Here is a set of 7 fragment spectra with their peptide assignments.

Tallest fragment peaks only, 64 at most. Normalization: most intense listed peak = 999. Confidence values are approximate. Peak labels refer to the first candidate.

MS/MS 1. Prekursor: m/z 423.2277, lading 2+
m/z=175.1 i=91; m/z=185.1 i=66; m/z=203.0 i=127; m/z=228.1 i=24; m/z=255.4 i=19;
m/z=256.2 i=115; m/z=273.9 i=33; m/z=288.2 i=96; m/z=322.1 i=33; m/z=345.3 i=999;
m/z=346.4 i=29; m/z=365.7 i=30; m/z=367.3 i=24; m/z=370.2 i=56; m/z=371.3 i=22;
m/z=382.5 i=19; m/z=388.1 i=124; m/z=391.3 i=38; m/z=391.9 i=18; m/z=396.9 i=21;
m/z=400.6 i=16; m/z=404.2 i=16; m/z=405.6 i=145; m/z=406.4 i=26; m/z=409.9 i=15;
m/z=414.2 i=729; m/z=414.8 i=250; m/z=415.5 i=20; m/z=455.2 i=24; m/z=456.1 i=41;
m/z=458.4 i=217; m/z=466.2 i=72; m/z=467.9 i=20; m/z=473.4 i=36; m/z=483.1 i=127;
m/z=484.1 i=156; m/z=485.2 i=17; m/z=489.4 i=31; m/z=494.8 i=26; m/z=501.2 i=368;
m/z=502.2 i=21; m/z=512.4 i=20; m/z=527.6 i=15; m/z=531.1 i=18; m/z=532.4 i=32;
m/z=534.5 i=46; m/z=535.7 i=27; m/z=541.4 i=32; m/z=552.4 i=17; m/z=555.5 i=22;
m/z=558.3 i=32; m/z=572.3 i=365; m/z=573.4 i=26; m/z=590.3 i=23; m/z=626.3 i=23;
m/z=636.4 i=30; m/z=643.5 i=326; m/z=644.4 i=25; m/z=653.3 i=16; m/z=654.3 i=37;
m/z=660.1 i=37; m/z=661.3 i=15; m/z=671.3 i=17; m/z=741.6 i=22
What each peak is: 288.2 [y(2) +LR], 345.3 [y(3) +G], 458.4 [y(4) +I], 572.3 [y(5) +N], 643.5 [y(6) +A], 365.7 [y(7)++ +S], 203.0 [b(2) +DS], 388.1 [b(4) +AN], 501.2 [b(5) +I], 558.3 [b(6) +G], 671.3 [b(7) +L], 626.3 [y(6)-NH3], 185.1 [b(2)-H2O], 256.2 [b(3)-H2O], 370.2 [b(4)-H2O], 483.1 [b(5)-H2O], 484.1 [b(5)-NH3], 654.3 [b(7)-NH3], 175.1 [y(1) or a(2)], 414.2 [precursor-H2O++], 485.2 [b(5)-NH3 isotope], 502.2 [b(5) isotope], 573.4 [y(5) isotope], 644.4 [y(6) isotope]
Matches:
1) DSANIGLR, probability 99%
Theoretical neutral mass: 844.4403 Da | Backbone bonds with an ion: 7 of 7 | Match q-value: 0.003 | Neutral mass: 844.441 Da

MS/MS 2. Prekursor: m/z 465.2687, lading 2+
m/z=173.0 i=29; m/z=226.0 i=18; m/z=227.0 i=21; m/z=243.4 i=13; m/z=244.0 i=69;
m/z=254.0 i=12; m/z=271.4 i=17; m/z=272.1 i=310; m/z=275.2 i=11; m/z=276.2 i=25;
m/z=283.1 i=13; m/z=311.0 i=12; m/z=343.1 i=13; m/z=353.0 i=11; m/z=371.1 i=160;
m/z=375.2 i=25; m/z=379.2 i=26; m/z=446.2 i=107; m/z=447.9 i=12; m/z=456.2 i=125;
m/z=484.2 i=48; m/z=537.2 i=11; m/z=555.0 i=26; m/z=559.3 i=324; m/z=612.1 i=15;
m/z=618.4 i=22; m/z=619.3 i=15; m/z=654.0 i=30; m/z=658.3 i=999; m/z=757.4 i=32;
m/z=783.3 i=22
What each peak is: 276.2 [y(2) +EK], 375.2 [y(3) +V], 446.2 [y(4) +A], 559.3 [y(5) +L], 658.3 [y(6) +V], 757.4 [y(7) +V], 379.2 [y(7)++], 173.0 [b(2) +DG], 272.1 [b(3) +V], 371.1 [b(4) +V], 484.2 [b(5) +L], 783.3 [b(8) +AVE], 244.0 [a(3)], 456.2 [precursor-H2O++]
Matches:
1) DGVVLAVEK, probability 99%
Theoretical neutral mass: 928.5229 Da | Backbone bonds with an ion: 7 of 8 | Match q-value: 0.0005 | Neutral mass: 928.523 Da

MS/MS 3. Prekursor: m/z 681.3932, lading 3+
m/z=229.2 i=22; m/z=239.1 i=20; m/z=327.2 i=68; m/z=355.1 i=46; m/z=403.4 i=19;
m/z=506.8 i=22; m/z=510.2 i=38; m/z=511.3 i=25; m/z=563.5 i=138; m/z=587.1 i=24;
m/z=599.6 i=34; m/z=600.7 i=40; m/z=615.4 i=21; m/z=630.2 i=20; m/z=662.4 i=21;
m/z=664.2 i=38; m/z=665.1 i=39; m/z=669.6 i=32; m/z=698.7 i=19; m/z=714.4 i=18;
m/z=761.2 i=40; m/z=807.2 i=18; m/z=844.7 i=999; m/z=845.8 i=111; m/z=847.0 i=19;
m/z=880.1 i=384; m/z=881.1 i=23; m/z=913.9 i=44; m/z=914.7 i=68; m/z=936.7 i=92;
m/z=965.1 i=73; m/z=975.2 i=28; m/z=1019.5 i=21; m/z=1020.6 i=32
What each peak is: 665.1 [y(13)++], 844.7 [y(16)++ +PYV], 563.5 [y(16)+++], 880.1 [y(17)++ +A], 936.7 [y(18)++ +I], 965.1 [y(19)++ +G], 355.1 [b(4)], 714.4 [b(7) +PYV]
Matches:
1) LGIAPYVAVSEEAAIAALKR, probability 90%
Theoretical neutral mass: 2041.1572 Da | Backbone bonds with an ion: 5 of 19 | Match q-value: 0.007 | Neutral mass: 2041.158 Da

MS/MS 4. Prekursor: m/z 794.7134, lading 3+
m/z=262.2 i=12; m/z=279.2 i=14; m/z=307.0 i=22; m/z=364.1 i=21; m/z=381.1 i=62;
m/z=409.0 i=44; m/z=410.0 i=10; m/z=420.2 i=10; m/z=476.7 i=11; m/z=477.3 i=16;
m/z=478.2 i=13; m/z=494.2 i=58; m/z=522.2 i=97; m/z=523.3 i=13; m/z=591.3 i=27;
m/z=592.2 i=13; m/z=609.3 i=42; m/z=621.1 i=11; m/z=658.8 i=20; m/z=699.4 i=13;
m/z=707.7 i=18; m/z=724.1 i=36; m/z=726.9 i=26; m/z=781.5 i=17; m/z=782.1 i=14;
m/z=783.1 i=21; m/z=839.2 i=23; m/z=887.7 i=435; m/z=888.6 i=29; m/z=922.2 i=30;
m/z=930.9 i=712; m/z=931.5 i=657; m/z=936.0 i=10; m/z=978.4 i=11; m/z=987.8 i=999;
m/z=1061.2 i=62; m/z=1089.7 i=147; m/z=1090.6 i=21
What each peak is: 724.1 [y(13)++], 839.2 [y(15)++ +DD], 887.7 [y(16)++ +P], 930.9 [y(17)++ +S], 987.8 [y(18)++ +I], 658.8 [y(18)+++], 1061.2 [y(19)++ +F], 1089.7 [y(20)++ +G], 726.9 [y(20)+++], 409.0 [b(4)], 522.2 [b(5) +I], 609.3 [b(6) +S], 591.3 [b(6)-H2O], 381.1 [a(4)], 494.2 [a(5)], 410.0 [b(4) isotope], 523.3 [b(5) isotope], 592.2 [b(6)-H2O isotope]
Matches:
1) GFGFISPDDGSEDLFVHQSSIK, probability 90%
Theoretical neutral mass: 2381.1176 Da | Backbone bonds with an ion: 7 of 21 | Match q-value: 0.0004 | Neutral mass: 2381.118 Da

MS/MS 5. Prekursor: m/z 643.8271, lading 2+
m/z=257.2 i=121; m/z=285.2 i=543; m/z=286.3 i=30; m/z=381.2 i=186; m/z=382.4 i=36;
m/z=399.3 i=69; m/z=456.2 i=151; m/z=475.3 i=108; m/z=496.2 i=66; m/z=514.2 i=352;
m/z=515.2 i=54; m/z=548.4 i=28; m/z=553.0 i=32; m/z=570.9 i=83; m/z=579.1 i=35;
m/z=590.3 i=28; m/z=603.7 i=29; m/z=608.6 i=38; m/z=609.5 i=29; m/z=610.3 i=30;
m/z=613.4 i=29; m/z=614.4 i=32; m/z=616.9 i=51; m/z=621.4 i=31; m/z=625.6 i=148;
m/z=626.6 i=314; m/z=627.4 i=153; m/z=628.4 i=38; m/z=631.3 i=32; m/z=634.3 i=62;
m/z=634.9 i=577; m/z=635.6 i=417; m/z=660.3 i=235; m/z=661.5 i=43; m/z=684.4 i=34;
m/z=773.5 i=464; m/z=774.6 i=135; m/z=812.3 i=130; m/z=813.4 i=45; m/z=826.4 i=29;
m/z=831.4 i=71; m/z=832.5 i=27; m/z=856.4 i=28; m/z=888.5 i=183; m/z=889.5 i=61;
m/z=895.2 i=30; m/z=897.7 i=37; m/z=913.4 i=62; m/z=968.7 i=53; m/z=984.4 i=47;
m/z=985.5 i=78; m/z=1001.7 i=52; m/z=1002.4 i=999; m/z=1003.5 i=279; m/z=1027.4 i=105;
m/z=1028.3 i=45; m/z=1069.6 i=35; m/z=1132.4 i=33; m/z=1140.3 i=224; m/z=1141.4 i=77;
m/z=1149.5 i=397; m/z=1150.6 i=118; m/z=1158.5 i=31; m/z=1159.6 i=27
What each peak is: 475.3 [y(4)], 660.3 [y(6) +GQ], 773.5 [y(7) +L], 888.5 [y(8) +D], 1002.4 [y(9) +N], 1149.5 [y(10) +F], 285.2 [b(2) +HF], 399.3 [b(3) +N], 514.2 [b(4) +D], 684.4 [b(6) +LG], 812.3 [b(7) +Q], 913.4 [b(8) +T], 1027.4 [b(9) +N], 1140.3 [b(10) +L], 570.9 [b(10)++], 984.4 [y(9)-H2O], 985.5 [y(9)-NH3], 381.2 [b(3)-H2O], 496.2 [b(4)-H2O], 610.3 [b(5)-NH3], 257.2 [a(2)], 634.9 [precursor-H2O++], 515.2 [b(4) isotope], 661.5 [y(6) isotope], 774.6 [y(7) isotope], 813.4 [b(7) isotope], 889.5 [y(8) isotope], 1003.5 [y(9) isotope], 1028.3 [b(9) isotope], 1141.4 [b(10) isotope], 1150.6 [y(10) isotope]
Matches:
1) HFNDLGQTNLK, probability 99%
Theoretical neutral mass: 1285.6415 Da | Backbone bonds with an ion: 10 of 10 | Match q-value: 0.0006 | Neutral mass: 1285.640 Da

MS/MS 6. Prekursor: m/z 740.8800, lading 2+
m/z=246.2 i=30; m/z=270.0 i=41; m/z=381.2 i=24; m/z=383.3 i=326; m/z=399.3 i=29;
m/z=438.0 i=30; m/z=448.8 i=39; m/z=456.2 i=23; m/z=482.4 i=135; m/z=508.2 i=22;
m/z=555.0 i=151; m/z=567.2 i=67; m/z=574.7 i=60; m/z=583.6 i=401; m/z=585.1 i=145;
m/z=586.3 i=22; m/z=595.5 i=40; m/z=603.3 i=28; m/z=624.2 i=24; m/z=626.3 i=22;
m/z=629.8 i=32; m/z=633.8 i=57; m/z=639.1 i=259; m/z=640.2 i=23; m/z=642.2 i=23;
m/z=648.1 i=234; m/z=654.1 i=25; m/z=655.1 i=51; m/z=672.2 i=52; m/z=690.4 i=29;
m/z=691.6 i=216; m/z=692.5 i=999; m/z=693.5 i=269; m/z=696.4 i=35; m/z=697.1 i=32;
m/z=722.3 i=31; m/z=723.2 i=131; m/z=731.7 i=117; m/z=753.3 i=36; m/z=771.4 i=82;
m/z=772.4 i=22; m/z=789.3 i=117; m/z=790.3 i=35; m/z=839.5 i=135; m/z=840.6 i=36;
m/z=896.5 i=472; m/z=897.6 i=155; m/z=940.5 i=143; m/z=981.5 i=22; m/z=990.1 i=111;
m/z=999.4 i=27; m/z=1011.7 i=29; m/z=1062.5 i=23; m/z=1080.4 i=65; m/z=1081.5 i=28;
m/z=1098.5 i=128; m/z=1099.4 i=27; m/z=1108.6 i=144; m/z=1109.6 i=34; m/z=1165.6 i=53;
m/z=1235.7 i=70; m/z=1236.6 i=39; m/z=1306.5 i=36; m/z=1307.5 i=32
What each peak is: 246.2 [y(2) +AR], 383.3 [y(3) +H], 482.4 [y(4) +V], 595.5 [y(5) +L], 692.5 [y(6) +P], 839.5 [y(7) +F], 896.5 [y(8) +G], 448.8 [y(8)++], 1011.7 [y(9) +D], 1108.6 [y(10) +P], 555.0 [y(10)++], 1165.6 [y(11) +G], 583.6 [y(11)++], 648.1 [y(12)++ +E], 691.6 [y(13)++ +S], 585.1 [b(6)], 642.2 [b(7) +G], 789.3 [b(8) +F], 999.4 [b(10) +PL], 1098.5 [b(11) +V], 1235.7 [b(12) +H], 1306.5 [b(13) +A], 639.1 [y(12)-H2O++], 567.2 [b(6)-H2O], 624.2 [b(7)-H2O], 771.4 [b(8)-H2O], 981.5 [b(10)-H2O], 731.7 [precursor-H2O++], 586.3 [b(6) isotope], 693.5 [y(6) isotope], 772.4 [b(8)-H2O isotope], 790.3 [b(8) isotope], 840.6 [y(7) isotope], 897.6 [y(8) isotope], 1099.4 [b(11) isotope], 1109.6 [y(10) isotope], 1236.6 [b(12) isotope], 1307.5 [b(13) isotope]
Matches:
1) VSEGPDGFPLVHAR, probability 99%
Theoretical neutral mass: 1479.7470 Da | Backbone bonds with an ion: 13 of 13 | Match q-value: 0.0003 | Neutral mass: 1479.745 Da

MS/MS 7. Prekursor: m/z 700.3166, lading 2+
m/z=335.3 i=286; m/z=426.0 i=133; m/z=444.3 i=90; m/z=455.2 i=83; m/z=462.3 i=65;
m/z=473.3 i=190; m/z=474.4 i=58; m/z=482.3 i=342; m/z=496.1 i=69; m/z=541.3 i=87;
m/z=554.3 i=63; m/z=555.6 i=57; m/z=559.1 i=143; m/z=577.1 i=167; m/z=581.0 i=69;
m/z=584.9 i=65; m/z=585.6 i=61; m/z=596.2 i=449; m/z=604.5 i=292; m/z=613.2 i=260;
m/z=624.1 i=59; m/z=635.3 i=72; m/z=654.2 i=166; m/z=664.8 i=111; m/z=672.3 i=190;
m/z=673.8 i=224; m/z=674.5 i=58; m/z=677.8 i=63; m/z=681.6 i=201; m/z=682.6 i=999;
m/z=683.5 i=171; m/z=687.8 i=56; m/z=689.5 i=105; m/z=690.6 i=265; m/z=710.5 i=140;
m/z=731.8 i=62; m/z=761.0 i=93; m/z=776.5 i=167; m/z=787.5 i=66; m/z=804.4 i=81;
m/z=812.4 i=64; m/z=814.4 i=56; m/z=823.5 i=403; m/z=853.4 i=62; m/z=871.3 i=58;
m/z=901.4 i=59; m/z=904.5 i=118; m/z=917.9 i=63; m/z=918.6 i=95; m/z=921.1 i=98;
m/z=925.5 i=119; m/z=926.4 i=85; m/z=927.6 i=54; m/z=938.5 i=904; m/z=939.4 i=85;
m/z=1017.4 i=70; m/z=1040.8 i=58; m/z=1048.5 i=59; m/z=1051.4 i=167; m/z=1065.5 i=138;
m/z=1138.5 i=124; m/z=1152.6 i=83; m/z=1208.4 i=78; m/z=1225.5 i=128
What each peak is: 335.3 [y(2) +C[+57.0215]R], 482.3 [y(3) +F], 596.2 [y(4) +N], 710.5 [y(5) +N], 823.5 [y(6) +L], 938.5 [y(7) +D], 1051.4 [y(8) +L], 1138.5 [y(9) +S], 613.2 [y(10)++ +S], 462.3 [b(5)], 577.1 [b(6) +D], 804.4 [b(8) +LN], 918.6 [b(9) +N], 1065.5 [b(10) +F], 444.3 [b(5)-H2O], 559.1 [b(6)-H2O], 672.3 [b(7)-H2O], 787.5 [b(8)-NH3], 901.4 [b(9)-NH3], 1048.5 [b(10)-NH3], 1225.5 [y(10) or b(11)], 939.4 [y(7) isotope]
Matches:
1) SSSSLDLNNFC[+57.0215]R, probability 99%
Theoretical neutral mass: 1398.6198 Da | Backbone bonds with an ion: 9 of 11 | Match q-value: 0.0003 | Neutral mass: 1398.619 Da

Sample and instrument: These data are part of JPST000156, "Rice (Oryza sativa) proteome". organism=Oryza sativa. Peptides were generated by digestion with trypsin. What were the spectra measured on? LTQ Orbitrap. Low-resolution MS/MS; allow 0.5 m/z on fragment masses.